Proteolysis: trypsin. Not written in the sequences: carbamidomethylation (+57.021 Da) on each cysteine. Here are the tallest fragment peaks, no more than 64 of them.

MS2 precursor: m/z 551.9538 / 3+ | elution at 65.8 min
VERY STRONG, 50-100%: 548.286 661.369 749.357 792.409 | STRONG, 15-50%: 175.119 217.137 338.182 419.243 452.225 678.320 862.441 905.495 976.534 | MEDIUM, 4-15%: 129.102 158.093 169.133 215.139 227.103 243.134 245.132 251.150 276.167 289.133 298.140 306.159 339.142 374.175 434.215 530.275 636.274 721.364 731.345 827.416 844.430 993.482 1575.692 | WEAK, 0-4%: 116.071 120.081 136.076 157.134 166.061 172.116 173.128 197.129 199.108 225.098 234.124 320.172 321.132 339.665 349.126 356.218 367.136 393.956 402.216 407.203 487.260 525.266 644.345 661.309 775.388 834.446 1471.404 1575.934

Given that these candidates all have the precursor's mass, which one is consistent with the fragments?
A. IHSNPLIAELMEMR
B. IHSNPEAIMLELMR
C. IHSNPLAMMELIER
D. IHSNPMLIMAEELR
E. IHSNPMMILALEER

IHSNPEAIMLELMR, listed as B. Matched b and y ion counts: 5 for A, 16 for B, 4 for C, 4 for D and 4 for E.

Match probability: 99%
Annotated peaks:
158.09: y(1)-NH3+
175.12: y(1)+
199.11: int PE-CO
215.14: int LE-CO
217.14: int IM-CO
225.10: int HS
227.10: int PE
243.13: int LE
245.13: int IM
251.15: b(2)+
289.13: y(2)-NH3+
298.14: int PEA
306.16: y(2)+
320.17: b(3)-H2O+
321.13: int HSN-H2O
338.18: b(3)+
339.14: int HSN
339.67: b(6)++
356.22: int LEL
374.18: int MLE
402.22: y(3)-NH3+
419.24: y(3)+
434.22: b(4)-H2O+
452.23: b(4)+
487.26: int IMLE
530.28: y(4)-H2O+
548.29: y(4)+
644.35: y(5)-NH3+
661.37: y(5)+
678.32: b(6)+
721.36: a(7)+
731.35: b(7)-H2O+
749.36: b(7)+
775.39: y(6)-NH3+
792.41: y(6)+
834.45: a(8)+
844.43: b(8)-H2O+
862.44: b(8)+
905.50: y(7)+
976.53: y(8)+
993.48: b(9)+